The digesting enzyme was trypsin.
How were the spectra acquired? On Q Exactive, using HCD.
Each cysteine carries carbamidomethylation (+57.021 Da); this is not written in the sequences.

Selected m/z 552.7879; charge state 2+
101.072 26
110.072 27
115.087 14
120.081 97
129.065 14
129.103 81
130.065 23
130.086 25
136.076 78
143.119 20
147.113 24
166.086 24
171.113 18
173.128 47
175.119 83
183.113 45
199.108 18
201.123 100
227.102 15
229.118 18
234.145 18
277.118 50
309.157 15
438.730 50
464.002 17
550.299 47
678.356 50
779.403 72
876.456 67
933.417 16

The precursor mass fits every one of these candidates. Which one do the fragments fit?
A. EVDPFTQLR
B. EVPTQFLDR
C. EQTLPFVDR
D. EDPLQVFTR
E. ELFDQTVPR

Answer: B
Series b and y, matched ions: 4 for A, 7 for B, 1 for C, 1 for D and 1 for E.

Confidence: 99%
Fragment assignments: immonium Q = 101.072; immonium F = 120.081; internal PT-CO = 171.113; y1 = 175.119; internal PT = 199.108; a2 = 201.123; b2 = 229.118; y7^2 = 438.730; y4 = 550.299; y5 = 678.356; y6 = 779.403; y7 = 876.456